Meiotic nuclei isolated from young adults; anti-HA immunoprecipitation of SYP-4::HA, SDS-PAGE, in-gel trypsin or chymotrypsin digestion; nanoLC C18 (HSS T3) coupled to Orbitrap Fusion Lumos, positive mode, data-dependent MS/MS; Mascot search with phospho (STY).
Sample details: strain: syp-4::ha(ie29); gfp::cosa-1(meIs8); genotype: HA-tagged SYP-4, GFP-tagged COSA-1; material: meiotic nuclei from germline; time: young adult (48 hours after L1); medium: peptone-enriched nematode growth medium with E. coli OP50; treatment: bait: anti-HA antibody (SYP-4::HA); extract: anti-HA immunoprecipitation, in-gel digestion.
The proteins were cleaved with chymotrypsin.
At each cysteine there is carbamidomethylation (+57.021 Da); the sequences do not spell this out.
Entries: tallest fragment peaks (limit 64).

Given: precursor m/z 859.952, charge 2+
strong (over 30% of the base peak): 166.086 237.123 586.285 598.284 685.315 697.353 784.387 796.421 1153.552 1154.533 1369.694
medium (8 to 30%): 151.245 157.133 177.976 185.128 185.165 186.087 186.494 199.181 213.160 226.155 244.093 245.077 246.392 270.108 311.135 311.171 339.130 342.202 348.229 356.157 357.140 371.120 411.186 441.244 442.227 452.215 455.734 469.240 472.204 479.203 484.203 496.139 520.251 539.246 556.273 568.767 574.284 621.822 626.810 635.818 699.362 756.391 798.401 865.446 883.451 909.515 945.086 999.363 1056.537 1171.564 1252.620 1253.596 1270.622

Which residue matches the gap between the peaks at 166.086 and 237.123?
gap=71.037; residue=alanine (A); residue mass=71.037

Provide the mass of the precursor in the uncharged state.
The calculation (m/z − 1.00728) × 2 returns 1717.889 Da.

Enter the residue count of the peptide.
A total of 16 residues.

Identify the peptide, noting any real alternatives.
#1 QGTSLSPKEQDVVIAF	0.99

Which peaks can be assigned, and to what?
y1 +F (166.086); y2 +A (237.123); b2 +QG (186.087); b6 (574.284); b10 (1056.537); b11 +D (1171.564); b11(2+) (586.285); b12 +V (1270.622); b12(2+) (635.818); b13 +V (1369.694); b3-17 (270.108); b4-18 (356.157); b4-17 (357.140); b5-18 (469.240); b6-18 (556.273); b9-18(2+) (455.734); b10-17(2+) (520.251); b11-18 (1153.552); b11-17 (1154.533); b12-18 (1252.620); b12-17 (1253.596); b12-18(2+) (626.810); internal SPKE (442.227); internal EQDV (472.204); internal PKEQD (598.284); internal PKEQDV (697.353)

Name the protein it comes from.
Propionyl-CoA carboxylase alpha chain, mitochondrial (pcca-1, Q19842), residues 499 to 514.

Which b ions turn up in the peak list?
b2, b6, b10, b11, b12 and b13.